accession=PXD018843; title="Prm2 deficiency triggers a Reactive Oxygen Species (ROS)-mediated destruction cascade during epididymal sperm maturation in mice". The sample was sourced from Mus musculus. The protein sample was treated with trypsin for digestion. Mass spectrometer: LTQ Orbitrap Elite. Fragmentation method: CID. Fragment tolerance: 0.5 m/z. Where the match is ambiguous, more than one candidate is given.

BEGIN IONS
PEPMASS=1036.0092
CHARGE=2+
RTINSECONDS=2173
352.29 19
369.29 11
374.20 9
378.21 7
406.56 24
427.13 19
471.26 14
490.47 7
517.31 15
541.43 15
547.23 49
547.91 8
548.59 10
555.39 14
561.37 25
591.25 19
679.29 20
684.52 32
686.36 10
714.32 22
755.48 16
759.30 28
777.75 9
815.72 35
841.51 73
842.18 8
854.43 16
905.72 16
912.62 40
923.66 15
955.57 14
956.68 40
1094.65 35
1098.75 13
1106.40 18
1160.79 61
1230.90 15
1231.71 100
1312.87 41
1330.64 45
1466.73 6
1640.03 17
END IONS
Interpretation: ATDVM[+15.9949]AHVAGFTVAHDVSAR
Posterior probability: 90%
Competing matches: nothing close
PTMs: oxidation on M5; Molecular formula: C88H139N27O29S; Share of listed intensity explained: 33%; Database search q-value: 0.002; Protein: Oxaloacetate tautomerase Fahd2a, mitochondrial (Fahd2a, Q3TC72); Residues: 175-194; Protein's organism: Mus musculus; Neutral mass: 2070.004 Da; Stretches of unproven order: A1-A6, H7-V8, G10-F11, V17-R20
Fragment matches: {"y5": 547.23, "y6": 684.52, "y7": 755.48, "y8": 854.43, "y9": 955.57, "y12": 1230.90, "y14": 1466.73, "b8": 841.51, "b9": 912.62, "b16": 1640.03, "b4-H2O": 369.29, "b5-NH3": 517.31, "b11-H2O": 1098.75, "a7": 714.32}